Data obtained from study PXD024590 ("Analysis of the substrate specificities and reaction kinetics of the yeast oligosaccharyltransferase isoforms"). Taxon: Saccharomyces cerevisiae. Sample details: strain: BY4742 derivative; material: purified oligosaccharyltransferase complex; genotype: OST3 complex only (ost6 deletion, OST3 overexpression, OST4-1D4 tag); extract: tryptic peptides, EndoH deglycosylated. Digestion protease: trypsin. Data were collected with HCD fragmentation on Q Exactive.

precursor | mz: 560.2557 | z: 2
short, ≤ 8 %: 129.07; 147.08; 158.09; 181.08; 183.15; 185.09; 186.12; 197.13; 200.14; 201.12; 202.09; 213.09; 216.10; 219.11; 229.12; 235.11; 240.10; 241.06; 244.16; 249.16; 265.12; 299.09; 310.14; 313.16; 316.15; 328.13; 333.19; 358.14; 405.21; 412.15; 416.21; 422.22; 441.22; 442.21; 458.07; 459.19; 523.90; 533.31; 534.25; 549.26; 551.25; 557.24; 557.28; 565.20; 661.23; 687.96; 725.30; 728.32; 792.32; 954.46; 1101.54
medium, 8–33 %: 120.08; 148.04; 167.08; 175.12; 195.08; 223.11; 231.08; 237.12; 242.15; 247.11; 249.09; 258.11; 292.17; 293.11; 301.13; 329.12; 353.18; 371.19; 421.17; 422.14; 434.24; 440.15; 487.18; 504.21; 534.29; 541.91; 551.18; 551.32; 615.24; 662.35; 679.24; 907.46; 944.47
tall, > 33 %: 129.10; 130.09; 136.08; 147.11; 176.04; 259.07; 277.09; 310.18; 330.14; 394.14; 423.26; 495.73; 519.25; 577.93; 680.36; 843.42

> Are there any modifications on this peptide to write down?
Yes, it bears formylation on the N-terminus and oxidation on M1.

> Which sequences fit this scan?
[Formyl]-M[Oxidation]TYEQLYK
ID confidence: 85%

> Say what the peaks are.
136.08 [imm(Y)]; 147.11 [y1]; 310.18 [y2]; 680.36 [y5]; 129.10 [y1-H2O]; 843.42 [y6]; 130.09 [y1-NH3]; 259.07 [b2-H2O]; 423.26 [y3]; 277.09 [b2]; 176.04 [b1]; 421.17 [internal YEQ]; 551.32 [y4]; 353.18 [internal EQL-H2O]; 662.35 [y5-H2O]; 371.19 [internal EQL]; 534.29 [y4-NH3]; 237.12 [internal TY-CO]; 422.14 [b3-H2O]; 679.24 [b5-H2O]; 258.11 [internal EQ]; 249.09 [a2]; 551.18 [b4-H2O]; 148.04 [a1]; 944.47 [y7]; 247.11 [internal TY-H2O]; 293.11 [internal YE]; 440.15 [b3]; 242.15 [internal QL]; 292.17 [y2-H2O]; 240.10 [internal EQ-H2O]; 405.21 [internal QLY]; 213.09 [b2-CH4SO]; 534.25 [internal YEQL]; 412.15 [a3]; 533.31 [y4-H2O]; 551.25 [prec-H2O++]; 265.12 [internal TY]; 792.32 [b6-H2O]; 422.22 [y6++]

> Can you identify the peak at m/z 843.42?
For m/z 843.42, the assignment is y6: the last 6 residues (YEQLYK), charge 1+.

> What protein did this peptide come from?
Dolichyl-diphosphooligosaccharide--protein glycosyltransferase subunit OST5 (OST5, Q92316), residues 1 to 8.

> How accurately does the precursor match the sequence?
With a calculated m/z of 560.2550, the error comes to +1.3 ppm.